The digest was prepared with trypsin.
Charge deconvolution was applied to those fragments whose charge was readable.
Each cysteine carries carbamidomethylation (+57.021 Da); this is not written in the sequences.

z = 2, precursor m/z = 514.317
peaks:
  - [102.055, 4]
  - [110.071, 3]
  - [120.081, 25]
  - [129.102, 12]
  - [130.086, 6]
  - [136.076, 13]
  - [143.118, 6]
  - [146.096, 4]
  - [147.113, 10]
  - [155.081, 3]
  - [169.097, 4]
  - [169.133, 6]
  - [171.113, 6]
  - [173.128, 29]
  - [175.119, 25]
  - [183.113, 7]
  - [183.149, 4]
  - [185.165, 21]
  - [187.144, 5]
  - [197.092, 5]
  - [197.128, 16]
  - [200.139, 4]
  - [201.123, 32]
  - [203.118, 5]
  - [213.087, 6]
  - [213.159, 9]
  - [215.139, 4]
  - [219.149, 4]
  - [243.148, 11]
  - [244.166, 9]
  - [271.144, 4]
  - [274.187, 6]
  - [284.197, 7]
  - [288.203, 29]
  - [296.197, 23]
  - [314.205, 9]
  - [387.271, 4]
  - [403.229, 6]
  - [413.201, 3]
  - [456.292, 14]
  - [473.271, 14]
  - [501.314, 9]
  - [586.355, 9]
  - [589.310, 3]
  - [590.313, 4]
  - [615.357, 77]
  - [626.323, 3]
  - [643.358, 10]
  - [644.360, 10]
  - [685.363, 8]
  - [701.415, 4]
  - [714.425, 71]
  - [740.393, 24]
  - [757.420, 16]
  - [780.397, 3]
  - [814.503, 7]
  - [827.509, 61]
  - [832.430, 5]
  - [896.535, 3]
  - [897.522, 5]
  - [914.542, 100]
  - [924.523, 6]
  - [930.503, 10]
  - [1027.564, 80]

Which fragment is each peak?
175.12 y1 +R, 274.19 y2 +V, 387.27 y3 +I, 501.31 y4 +N, 615.36 y5 +N, 714.43 y6 +V, 827.51 y7 +L, 914.54 y8 +S, 201.12 b2 +IS, 314.21 b3 +L, 896.54 y8-H2O, 897.52 y8-NH3, 183.11 b2-H2O, 296.20 b3-H2O, 173.13 a2, 185.17 int LV-CO, 213.16 int LV

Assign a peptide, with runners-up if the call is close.
ISLVNNIVR
Conf.: 99%

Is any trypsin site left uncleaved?
None.